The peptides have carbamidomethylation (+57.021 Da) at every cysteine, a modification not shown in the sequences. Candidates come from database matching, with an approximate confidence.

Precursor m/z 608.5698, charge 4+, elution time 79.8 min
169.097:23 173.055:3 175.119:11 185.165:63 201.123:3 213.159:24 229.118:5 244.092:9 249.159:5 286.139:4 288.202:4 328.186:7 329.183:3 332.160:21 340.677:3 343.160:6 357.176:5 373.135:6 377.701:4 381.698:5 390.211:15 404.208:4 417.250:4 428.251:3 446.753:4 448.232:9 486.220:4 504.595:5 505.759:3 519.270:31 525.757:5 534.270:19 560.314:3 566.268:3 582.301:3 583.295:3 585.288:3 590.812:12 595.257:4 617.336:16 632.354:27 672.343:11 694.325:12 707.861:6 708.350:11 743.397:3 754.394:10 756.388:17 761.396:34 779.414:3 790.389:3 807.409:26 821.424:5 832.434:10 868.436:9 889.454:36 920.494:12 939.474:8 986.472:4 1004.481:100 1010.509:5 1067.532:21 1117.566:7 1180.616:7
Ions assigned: 175.119 -> y1 +R, 560.314 -> y5, 617.336 -> y6 +G, 754.394 -> y7 +H, 377.701 -> y7++, 868.436 -> y8 +N, 939.474 -> y9 +A, 1010.509 -> y10 +A, 505.759 -> y10++, 1067.532 -> y11 +G, 534.270 -> y11++, 1180.616 -> y12 +L, 590.812 -> y12++, 672.343 -> y13++ +Y, 707.861 -> y14++ +A, 756.388 -> y15++ +P, 504.595 -> y15+++, 566.268 -> b5, 694.325 -> b6 +Q, 807.409 -> b7 +L, 404.208 -> b7++, 920.494 -> b8 +I, 525.757 -> y11-NH3++, 582.301 -> y12-NH3++, 169.097 -> b2-H2O, 790.389 -> b7-NH3, 779.414 -> a7, 332.160 -> int(PAY)
Leading candidate: VSQNHQLIPAYLGAANHGNGLTR [very high]
PTMs: none; Chemical formula: C105H167N35O32; Theoretical neutral mass: 2430.2516 Da; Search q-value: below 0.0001; Source protein: Elongation factor G (SPO3533, Q5LMN0); Protein positions: 243-265; Precursor neutral mass: 2430.250 Da
Likely interfering peptide: VLDGAEIACIR [z=2] - 213.159 -> b2, 288.202 -> y2, 328.186 -> b3, 448.232 -> y3, 519.270 -> y4, 585.288 -> b6, 632.354 -> y5, 761.396 -> y6, 832.434 -> y7, 889.454 -> y8, 1004.481 -> y9, 1117.566 -> y10

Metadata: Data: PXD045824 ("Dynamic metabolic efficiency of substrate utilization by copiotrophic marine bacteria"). Organisms in this study: Alteromonas macleodii and Ruegeria pomeroyi DSS-3. Sample conditions: strain: DSS-3; material: cells; medium: acetate. Protease used: trypsin. Instrument used: Orbitrap Fusion.